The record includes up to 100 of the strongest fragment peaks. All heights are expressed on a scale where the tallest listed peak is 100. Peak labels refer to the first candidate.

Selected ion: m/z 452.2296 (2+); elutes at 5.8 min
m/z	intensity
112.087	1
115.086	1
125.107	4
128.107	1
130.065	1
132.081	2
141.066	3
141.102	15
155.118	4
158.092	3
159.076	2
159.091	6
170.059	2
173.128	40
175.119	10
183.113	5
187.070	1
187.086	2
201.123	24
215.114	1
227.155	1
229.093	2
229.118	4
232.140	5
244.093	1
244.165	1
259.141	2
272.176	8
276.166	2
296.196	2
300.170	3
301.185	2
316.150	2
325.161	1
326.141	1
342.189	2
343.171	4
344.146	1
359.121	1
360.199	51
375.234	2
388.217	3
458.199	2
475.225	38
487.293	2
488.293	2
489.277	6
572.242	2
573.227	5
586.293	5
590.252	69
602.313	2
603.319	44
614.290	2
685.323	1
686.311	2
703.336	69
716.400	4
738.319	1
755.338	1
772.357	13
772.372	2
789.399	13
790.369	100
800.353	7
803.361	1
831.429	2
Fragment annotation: {"112.087": "immonium R-NH3", "158.092": "y1-NH3", "173.128": "a2", "175.119": "y1", "183.113": "b2-H2O", "201.123": "b2", "215.114": "y2-NH3", "229.118": "int ID", "232.140": "y2", "244.093": "int DQ", "296.196": "b3-H2O", "316.150": "int SID", "342.189": "y3-H2O", "343.171": "y3-NH3", "344.146": "int IDD", "359.121": "int DDQ", "360.199": "y3", "458.199": "y4-NH3", "475.225": "y4", "572.242": "y5-H2O", "573.227": "y5-NH3", "590.252": "y5", "685.323": "y6-H2O", "686.311": "y6-NH3", "703.336": "y6", "772.357": "y7-H2O", "790.369": "y7"}
Proposed peptides:
* LSIDDQGR (0.99)
PTMs: none | Chemical formula: C36H62N12O15 | Precursor error: -1.2 ppm | Share of listed intensity explained: 73% | Backbone bonds with an ion: 7 of 7 | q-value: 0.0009

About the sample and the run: The digestion used trypsin. Mass spectrometer: Orbitrap Fusion Lumos.